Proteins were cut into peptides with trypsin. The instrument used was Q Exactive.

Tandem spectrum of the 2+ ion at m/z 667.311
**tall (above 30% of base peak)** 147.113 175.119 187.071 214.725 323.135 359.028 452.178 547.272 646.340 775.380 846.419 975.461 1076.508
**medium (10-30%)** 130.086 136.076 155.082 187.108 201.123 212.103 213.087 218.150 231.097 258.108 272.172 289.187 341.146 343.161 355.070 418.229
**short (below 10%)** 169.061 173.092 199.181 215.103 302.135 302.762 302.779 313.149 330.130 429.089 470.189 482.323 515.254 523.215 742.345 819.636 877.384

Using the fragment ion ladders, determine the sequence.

The precursor ion (m/z 667.311, charge 2+) has a neutral mass of 1332.607 Da.

y ions read from the C-terminal end; the starting point is water plus a proton (19.018):
y1 147.113: +128.095 = K
y2 218.150: +71.037 = A
y3 289.187: +71.037 = A
y4 418.229: +129.042 = E
y5 547.272: +129.043 = E
y6 646.340: +99.068 = V
y7 775.380: +129.040 = E
y8 846.419: +71.039 = A
y9 975.461: +129.042 = E
y10 1076.508: +101.047 = T
From the last y ion up to MH+: 257.11 = a gap consistent with A + W, or E + Q

b-ion series, N-terminus onward, starting at 1.007 (a proton):
b 187.071: +186.064 = a gap consistent with W, or A + D, or E + G
b 258.108: +71.037 = A

Putting the steps together: [186.064 Da]ATEAEVEEAAK. This is not a full sequence.

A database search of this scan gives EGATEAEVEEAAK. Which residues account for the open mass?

- EG: calculated 186.064, observed 186.064
Total: 1332.605 Da calculated, 1332.607 Da from the precursor.

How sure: near certain
Fragment assignments:
147.11	y1
218.15	y2
289.19	y3
418.23	y4
547.27	y5
646.34	y6
775.38	y7
846.42	y8
975.46	y9
1076.51	y10
187.07	b2
258.11	b3
130.09	y1-17
201.12	y2-17
169.06	b2-18
341.15	b4-18
470.19	b5-18
155.08	internal-AT-18
173.09	internal-AT
213.09	internal-TE-18
231.10	internal-TE
302.14	internal-ATE
330.13	internal-EAE